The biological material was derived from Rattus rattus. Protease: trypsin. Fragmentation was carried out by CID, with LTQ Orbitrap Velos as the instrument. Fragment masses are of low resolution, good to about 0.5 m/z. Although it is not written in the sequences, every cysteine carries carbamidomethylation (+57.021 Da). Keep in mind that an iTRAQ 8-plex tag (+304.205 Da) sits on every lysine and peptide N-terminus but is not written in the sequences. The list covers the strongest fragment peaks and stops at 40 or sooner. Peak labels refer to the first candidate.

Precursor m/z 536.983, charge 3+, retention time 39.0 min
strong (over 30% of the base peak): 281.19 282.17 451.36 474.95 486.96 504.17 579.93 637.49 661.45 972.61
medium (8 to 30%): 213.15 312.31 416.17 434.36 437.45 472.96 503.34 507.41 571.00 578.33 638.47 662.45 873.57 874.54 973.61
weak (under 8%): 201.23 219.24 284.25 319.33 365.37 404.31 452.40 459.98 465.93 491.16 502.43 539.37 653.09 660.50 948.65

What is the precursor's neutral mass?
Evaluating 3 × (m/z − 1.00728) gives 1607.927 Da.

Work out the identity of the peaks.
451.36	y1
637.49	y3
319.33	y3++
948.65	y6
474.95	y6++
434.36	b1
661.45	b3
873.57	b5
437.45	b5++
972.61	b6
486.96	b6++
579.93	b8++
465.93	y6-H2O++
571.00	b8-H2O++
452.40	y1 M+1
638.47	y3 M+1
662.45	b3 M+1
874.54	b5 M+1
973.61	b6 M+1

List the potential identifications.
EVQPDVVSK
ID confidence: 98%

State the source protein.
Lipoyl synthase, mitochondrial (Lias, Q5XIH4, Rattus norvegicus), residues 266 to 274.

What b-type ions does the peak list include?
b1, b3, b5, b6 and b8.

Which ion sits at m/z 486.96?
The signal at m/z 486.96 is annotated b6++: the first 6 residues (EVQPDV), charge 2+.

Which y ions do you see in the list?
y1, y3 and y6.